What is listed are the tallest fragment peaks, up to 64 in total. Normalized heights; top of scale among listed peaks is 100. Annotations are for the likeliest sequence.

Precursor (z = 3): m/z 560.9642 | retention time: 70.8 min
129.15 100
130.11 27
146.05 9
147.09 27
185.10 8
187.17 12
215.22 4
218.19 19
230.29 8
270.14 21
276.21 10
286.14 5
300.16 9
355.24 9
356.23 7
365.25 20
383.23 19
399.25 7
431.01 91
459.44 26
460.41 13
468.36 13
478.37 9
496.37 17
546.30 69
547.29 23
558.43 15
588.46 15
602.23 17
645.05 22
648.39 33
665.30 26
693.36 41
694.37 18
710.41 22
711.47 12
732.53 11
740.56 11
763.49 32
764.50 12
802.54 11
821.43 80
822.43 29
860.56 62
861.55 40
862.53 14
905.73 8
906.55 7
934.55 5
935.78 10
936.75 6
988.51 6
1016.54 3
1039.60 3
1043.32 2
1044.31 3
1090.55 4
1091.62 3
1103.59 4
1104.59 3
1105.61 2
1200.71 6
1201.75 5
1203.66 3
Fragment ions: [(147.09, "y1 +K"), (218.19, "y2 +A"), (365.25, "y3 +F"), (478.37, "y4 +I"), (763.49, "y7 +GDL"), (860.56, "y8 +P"), (431.01, "y8^2"), (988.51, "y9 +K"), (546.30, "b4"), (693.36, "b5 +F"), (821.43, "b6 +K"), (1090.55, "b9 +PGD"), (1203.66, "b10 +L"), (602.23, "b10^2"), (732.53, "b12^2 +IF"), (129.15, "y1-H2O"), (146.05, "a1"), (665.30, "a5"), (547.29, "b4 M+1"), (694.37, "b5 M+1"), (764.50, "y7 M+1"), (822.43, "b6 M+1"), (861.55, "y8 M+1"), (1091.62, "b9 M+1")]
Proposed sequence: (ac)-MTRDFKPGDLIFAK (98%)
Elemental formula: C77H121N19O21S
Precursor error: +0.2 ppm
Backbone bonds with an ion: 9 of 13
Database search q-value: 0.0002
Protein match: PC4 and SFRS1-interacting protein (PSIP1, O75475)
Position in protein: 1-14
Protein's organism: Homo sapiens
Observed mass: 1679.871 Da
Order not shown by the fragments: M1-D4, G8-D9

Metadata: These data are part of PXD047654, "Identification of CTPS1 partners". The sample was obtained from Homo sapiens. The study asks which proteins associate with the CTP synthetase CTPS1. GFP-tagged CTPS1 or GFP alone was stably expressed in CTPS1-knockout HEK293T cells and pulled down with anti-GFP beads for interactor identification by LC-MS/MS, with four independent samples per bait. Recorded for this sample: strain: HEK293T; material: cells; extract: GFP-Trap immunoprecipitate, on-bead tryptic digest. Peptides were generated by digestion with trypsin. The measurements used Orbitrap Fusion as the mass spectrometer and HCD for fragmentation. Expect fragment mass errors of up to 0.5 m/z.